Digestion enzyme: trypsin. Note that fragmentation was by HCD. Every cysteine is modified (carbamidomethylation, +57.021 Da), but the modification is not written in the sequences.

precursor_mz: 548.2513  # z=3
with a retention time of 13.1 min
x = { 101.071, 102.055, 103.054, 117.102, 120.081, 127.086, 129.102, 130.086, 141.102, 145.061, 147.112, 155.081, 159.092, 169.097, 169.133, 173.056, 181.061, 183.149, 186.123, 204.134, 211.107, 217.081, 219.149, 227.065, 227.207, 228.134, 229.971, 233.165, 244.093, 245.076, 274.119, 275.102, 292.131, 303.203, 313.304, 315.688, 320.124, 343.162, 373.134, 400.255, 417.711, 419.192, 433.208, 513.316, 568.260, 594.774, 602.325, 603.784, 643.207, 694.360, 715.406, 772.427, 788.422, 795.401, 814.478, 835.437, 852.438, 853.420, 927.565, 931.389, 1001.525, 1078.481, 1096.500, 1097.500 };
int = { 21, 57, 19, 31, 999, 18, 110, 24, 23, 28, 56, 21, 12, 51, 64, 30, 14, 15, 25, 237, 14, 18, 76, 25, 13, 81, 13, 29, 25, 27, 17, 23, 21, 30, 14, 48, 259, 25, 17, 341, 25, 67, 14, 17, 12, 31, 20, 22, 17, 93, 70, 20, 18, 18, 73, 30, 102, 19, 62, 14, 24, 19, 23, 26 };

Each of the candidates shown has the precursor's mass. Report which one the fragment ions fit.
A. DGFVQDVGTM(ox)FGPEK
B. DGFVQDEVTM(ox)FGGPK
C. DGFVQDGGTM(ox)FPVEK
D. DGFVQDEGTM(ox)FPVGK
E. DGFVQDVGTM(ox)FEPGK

It's D: DGFVQDEGTM(ox)FPVGK.

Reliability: 99%
Marked peaks:
imm F 120.081
y4 400.255
b3 320.124
y2 204.134
y1-H2O 129.102
y6 694.360
internal-VQ 228.134
b4 419.192
imm E 102.055
y1 147.112
b2 173.056
y3 303.203
a2 145.061
internal-DE 245.076
y10 13C 1097.500
internal-DE-H2O 227.065
internal-QD 244.093
internal-VQD 343.162
y2-H2O 186.123
y8-H2O^2 417.711
y1-NH3 130.086
y10 1096.500
imm Q 101.071
a3 292.131
y10-H2O 1078.481
y7 795.401
internal-DE-CO 217.081
internal-QDE 373.134